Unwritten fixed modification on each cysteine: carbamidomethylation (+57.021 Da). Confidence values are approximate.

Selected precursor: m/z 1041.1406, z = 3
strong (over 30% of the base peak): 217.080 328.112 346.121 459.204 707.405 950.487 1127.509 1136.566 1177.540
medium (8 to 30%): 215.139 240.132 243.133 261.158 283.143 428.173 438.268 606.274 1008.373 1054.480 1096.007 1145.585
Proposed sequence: DTELFYVPSNEWEM(ox)DIWNEPTAYKK (prob. 0.90)
Mods: oxidation on M14
Elemental formula: C143H201N31O46S
Calculated monoisotopic mass: 3120.4063 Da
Precursor mass error: -2.0 ppm
Matched intensity: 81%
Bond coverage: 9 of 24
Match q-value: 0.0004
Neutral mass: 3120.400 Da
Order not shown by the fragments: D1-T2, Y6-V7, P8-I16, N18-E19, P20-A22, Y23-K25
Peak annotations: 215.139 int(EL-CO) | 217.080 b2 | 243.133 int(EL) | 261.158 int(LF) | 328.112 b3-H2O | 346.121 b3 | 428.173 int(PSNE) | 438.268 y3 | 459.204 b4 | 606.274 b5 | 707.405 y6 | 950.487 y8 | 1127.509 y18²⁺ | 1136.566 y9

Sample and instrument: Digested with trypsin. The measurements were made on Q Exactive.